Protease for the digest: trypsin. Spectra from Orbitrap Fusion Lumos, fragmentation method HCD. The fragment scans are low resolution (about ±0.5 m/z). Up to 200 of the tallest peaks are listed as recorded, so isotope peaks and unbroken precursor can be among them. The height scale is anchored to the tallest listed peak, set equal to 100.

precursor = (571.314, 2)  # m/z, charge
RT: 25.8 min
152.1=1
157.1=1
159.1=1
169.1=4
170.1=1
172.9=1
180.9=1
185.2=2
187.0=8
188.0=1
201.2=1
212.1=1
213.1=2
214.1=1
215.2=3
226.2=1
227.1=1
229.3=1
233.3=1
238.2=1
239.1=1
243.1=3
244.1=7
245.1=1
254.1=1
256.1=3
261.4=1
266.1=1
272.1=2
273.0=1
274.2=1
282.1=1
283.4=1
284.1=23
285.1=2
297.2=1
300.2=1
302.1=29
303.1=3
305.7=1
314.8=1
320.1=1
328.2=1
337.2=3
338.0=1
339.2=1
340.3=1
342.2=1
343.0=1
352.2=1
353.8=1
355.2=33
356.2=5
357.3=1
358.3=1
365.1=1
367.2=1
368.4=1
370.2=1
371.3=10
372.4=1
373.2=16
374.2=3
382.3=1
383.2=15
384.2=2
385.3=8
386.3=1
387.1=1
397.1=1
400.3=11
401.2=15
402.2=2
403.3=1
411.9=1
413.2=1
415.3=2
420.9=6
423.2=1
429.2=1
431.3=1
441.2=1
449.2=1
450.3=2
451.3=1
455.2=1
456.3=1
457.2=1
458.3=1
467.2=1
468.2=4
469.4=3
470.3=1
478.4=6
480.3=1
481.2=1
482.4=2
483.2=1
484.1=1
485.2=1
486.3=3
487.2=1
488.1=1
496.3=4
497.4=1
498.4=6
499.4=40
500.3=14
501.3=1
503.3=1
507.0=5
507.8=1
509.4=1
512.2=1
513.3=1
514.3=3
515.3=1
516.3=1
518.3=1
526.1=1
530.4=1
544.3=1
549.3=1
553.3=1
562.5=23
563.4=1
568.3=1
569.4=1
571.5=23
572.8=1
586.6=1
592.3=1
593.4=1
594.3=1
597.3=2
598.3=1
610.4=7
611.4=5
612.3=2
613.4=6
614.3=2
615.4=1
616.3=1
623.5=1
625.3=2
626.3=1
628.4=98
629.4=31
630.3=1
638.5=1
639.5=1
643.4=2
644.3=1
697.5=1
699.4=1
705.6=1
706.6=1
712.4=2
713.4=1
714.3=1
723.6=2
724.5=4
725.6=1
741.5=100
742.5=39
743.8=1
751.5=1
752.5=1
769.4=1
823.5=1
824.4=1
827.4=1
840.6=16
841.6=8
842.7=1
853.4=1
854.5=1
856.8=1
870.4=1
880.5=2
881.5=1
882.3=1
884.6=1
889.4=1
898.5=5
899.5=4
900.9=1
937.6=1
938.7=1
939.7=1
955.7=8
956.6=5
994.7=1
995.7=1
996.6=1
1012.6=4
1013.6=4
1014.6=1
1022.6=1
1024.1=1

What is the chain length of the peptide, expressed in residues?
10 residues long.

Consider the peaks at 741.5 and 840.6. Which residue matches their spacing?
Taking the difference yields 99.1, in agreement with valine (V), residue mass 99.1.

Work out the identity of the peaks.
m/z 169.1: b2-H2O
m/z 187.0: b2
m/z 244.1: y2
m/z 284.1: b3-H2O
m/z 302.1: b3
m/z 371.3: y6²⁺
m/z 373.2: a4
m/z 383.2: b4-H2O
m/z 400.3: y3
m/z 401.2: b4
m/z 402.2: b4 M+1
m/z 420.9: y7²⁺
m/z 478.4: y8²⁺
m/z 486.3: a5
m/z 496.3: b5-H2O
m/z 497.4: b5-H2O M+1
m/z 499.4: y4
m/z 500.3: y4 M+1
m/z 507.0: y9²⁺
m/z 514.3: b5
m/z 515.3: b5 M+1
m/z 562.5: precursor-H2O²⁺
m/z 610.4: y5-H2O
m/z 628.4: y5
m/z 629.4: y5 M+1
m/z 741.5: y6
m/z 742.5: y6 M+1
m/z 840.6: y7
m/z 841.6: y7 M+1
m/z 898.5: b8
m/z 899.5: b8 M+1
m/z 955.7: y8
m/z 956.6: y8 M+1
m/z 1012.6: y9

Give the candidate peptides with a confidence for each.
1. EGDVIEVRPK, 0.99